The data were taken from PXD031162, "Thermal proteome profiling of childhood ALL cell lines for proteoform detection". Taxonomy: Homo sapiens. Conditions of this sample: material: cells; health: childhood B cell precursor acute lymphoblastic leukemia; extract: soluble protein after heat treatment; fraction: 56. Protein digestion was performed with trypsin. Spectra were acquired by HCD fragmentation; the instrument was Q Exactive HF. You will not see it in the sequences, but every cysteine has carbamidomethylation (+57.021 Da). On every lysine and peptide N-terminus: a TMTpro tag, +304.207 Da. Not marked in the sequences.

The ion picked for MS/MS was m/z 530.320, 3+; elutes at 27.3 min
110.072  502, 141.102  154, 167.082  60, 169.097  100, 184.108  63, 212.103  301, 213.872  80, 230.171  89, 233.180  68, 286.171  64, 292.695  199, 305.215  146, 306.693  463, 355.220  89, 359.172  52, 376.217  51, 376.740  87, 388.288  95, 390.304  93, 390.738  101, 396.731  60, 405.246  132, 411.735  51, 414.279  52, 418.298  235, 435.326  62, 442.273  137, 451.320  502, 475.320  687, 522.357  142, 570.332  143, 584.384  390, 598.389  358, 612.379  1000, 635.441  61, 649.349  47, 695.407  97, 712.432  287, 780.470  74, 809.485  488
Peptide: IGHPAPNFK (confidence 99%)
Mods: only the fixed ones
Molecular formula: C62[13C]14H119N15[15N]4O17
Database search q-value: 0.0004
Protein: Peroxiredoxin-1 (PRDX1, Q06830)
Taxon: Homo sapiens
Identified fragments: 110.072 (imm. H), 141.102 (internal PA-CO), 169.097 (internal PA), 184.108 (internal PN-CO), 212.103 (internal PN), 305.215 (whole tag), 306.693 (b(3)++), 355.220 (b(4)++), 359.172 (internal PNF), 390.304 (a(1)), 390.738 (b(5)++), 396.731 (y(4)-NH3++), 405.246 (y(4)++), 418.298 (b(1)), 451.320 (y(1)), 475.320 (b(2)), 584.384 (a(3)), 598.389 (y(2)), 612.379 (b(3)), 695.407 (y(3)-NH3), 712.432 (y(3)), 780.470 (b(5)), 809.485 (y(4))